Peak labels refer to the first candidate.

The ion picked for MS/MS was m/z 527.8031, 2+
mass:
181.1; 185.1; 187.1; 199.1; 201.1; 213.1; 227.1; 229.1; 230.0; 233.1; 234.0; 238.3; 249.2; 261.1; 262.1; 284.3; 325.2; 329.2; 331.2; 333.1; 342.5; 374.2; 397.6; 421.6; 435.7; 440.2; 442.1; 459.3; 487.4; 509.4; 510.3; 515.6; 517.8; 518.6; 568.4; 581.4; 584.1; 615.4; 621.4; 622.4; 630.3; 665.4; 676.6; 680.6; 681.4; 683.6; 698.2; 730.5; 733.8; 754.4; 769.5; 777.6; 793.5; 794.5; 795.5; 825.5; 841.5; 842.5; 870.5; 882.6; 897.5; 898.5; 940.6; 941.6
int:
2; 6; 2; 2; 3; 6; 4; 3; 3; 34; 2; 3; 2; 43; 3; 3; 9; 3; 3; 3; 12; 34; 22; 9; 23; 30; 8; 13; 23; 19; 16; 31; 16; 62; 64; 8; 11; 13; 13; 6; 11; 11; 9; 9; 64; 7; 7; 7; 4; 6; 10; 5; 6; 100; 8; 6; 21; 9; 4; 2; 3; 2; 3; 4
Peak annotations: y(1) 181.1, a(2) 233.1, b(2) 261.1, y(3) 325.2, b(3) 374.2, y(4) 440.2, b(4) 487.4, prec-H2O²⁺ 518.6, y(5) 568.4, b(5) 615.4, y(6) 681.4, b(6) 730.5, y(7) 794.5, y(7) iso1 795.5, y(8) 941.6
Best match: LFLLQDSGR[Label:13C(6)]
Probability correct: 0.99
Chemical formula: C41[13C]6H77N13O14; Monoisotopic mass: 1053.5914 Da; Mass error: +0.2 ppm; Bonds covered: 7 of 8; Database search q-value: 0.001; Species: Homo sapiens; Neutral mass: 1053.592 Da; Order taken from the database: S7-G8

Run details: Sample: Homo sapiens. Digestion protease: trypsin. MS used: LTQ Orbitrap Elite. Fragment masses are of low resolution, good to about 0.5 m/z.